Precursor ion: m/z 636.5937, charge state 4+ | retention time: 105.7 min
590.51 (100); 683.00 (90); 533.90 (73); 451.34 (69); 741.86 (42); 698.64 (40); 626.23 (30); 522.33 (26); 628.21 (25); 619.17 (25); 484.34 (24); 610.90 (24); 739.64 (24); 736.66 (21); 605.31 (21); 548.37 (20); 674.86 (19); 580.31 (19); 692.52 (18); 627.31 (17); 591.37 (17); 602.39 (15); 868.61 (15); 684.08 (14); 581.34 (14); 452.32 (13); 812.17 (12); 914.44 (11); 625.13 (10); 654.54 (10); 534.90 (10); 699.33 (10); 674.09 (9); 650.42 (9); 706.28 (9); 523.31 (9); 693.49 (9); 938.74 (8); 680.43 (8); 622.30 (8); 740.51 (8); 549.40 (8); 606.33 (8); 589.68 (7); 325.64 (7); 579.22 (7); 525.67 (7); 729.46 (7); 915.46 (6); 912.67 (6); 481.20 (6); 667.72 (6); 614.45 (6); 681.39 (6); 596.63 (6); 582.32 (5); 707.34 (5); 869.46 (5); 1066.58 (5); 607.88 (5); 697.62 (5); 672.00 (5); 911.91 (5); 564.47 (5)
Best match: (tmtpro)-SNSSSEAVLGQEELSAQAK(tmtpro)
Reliability: 99%
Modified residues: a TMTpro tag on the N-terminus and a TMTpro tag on K19; Calculated mass: 2542.3372 Da; Error: +3.3 ppm; Share of listed intensity explained: 46%; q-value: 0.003; Observed mass: 2542.346 Da; Order taken from the database: S1-S4, S5-V8, Q11-E13
Peak annotations:
- b9^2+, 590.51
- y10^2+ or b11^2+, 683.00
- b8^2+, 533.90
- y1, 451.34
- y2, 522.33
- b10^2+, 619.17
- y11^2+, 739.64
- b14^2+, 868.61
- y1 iso1, 452.32
- b13^2+, 812.17
- y9^2+, 654.54
- b11-H2O^2+ or y10-H2O^2+, 674.09
- y3, 650.42
- y2 iso1, 523.31
- b4, 680.43
- b8, 1066.58
- b15^2+, 911.91

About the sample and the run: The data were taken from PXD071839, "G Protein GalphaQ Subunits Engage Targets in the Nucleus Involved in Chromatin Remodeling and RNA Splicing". The sample comes from Homo sapiens. The sample: strain: HEK293A; material: cells; extract: streptavidin pulldown of biotinylated proteins; multiplexed conditions: Galphaq(Q209L)-TurboID, Galphaq(wild type)-TurboID, TurboID-CaaX control. enzyme=trypsin. Tandem mass spectra were obtained on Orbitrap Fusion by means of CID fragmentation. MS2 resolution: low (0.5 m/z tolerance).